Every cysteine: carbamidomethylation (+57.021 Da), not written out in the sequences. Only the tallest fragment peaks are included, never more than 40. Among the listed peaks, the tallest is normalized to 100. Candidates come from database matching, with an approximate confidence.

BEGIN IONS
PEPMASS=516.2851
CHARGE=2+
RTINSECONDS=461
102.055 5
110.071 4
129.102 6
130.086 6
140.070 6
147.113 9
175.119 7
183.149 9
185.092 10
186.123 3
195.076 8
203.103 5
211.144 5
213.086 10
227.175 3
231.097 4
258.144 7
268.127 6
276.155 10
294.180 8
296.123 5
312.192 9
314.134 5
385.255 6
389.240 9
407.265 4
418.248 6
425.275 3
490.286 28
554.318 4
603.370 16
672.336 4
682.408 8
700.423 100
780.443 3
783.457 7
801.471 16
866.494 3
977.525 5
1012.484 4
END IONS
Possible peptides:
1. ETTPLTIEK, 99%
Modified residues: none; Molecular formula: C45H78N10O17; Mass error: +1.0 ppm; Explained intensity: 77%; Cleavages seen: 7 of 8; Neutral mass: 1030.556 Da; Order taken from the database: E1-T2
Fragment matches:
a1: 102.055
y1-H2O: 129.102
y1-NH3: 130.086
y1: 147.113
PL-CO internal: 183.149
a2: 203.103
PL internal: 211.144
b2-H2O: 213.086
b2: 231.097
y2-H2O: 258.144
y2: 276.155
TPL-H2O internal: 294.180
TPL internal: 312.192
b3-H2O: 314.134
y3: 389.240
PLTI internal: 425.275
y4: 490.286
PLTIE internal: 554.318
y5: 603.370
y6-H2O: 682.408
y6: 700.423
y7-H2O: 783.457
y7: 801.471

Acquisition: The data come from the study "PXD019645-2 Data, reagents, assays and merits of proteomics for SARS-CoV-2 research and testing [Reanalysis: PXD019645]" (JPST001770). Enzymatic digestion was performed using trypsin. Recorded on Orbitrap Fusion Lumos.